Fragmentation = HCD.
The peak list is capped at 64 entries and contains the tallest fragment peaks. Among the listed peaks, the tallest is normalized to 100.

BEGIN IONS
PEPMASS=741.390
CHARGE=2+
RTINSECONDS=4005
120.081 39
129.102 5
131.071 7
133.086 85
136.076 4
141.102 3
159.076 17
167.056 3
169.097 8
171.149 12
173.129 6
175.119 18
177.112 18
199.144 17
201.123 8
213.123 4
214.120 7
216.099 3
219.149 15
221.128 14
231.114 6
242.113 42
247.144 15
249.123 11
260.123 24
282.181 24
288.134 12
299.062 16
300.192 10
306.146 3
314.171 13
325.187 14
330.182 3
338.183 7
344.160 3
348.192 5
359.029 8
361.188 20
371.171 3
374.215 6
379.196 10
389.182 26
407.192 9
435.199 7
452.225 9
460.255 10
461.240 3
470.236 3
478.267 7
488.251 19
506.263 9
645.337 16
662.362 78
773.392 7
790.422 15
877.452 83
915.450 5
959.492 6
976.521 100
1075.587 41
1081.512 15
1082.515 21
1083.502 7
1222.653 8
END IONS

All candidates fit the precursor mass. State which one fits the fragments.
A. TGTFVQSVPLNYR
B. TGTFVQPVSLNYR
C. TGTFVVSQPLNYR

TGTFVVSQPLNYR, candidate C.

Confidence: 0.99
Annotation: 175.119 -> y1 +R; 338.183 -> y2 +Y; 452.225 -> y3 +N; 662.362 -> y5 +PL; 790.422 -> y6 +Q; 877.452 -> y7 +S; 976.521 -> y8 +V; 1075.587 -> y9 +V; 1222.653 -> y10 +F; 159.076 -> b2 +TG; 260.123 -> b3 +T; 407.192 -> b4 +F; 506.263 -> b5 +V; 435.199 -> y3-NH3; 645.337 -> y5-NH3; 773.392 -> y6-NH3; 959.492 -> y8-NH3; 242.113 -> b3-H2O; 389.182 -> b4-H2O; 488.251 -> b5-H2O; 379.196 -> a4; 478.267 -> a5; 171.149 -> int(VV-CO); 199.144 -> int(VV); 216.099 -> int(SQ); 219.149 -> int(FV-CO); 221.128 -> int(TF-CO); 231.114 -> int(TF-H2O); 247.144 -> int(FV); 249.123 -> int(TF); 288.134 -> int(GTF-H2O); 306.146 -> int(GTF); 325.187 -> int(PLN); 330.182 -> int(TFV-H2O); 348.192 -> int(TFV); 120.081 -> immonium F; 136.076 -> immonium Y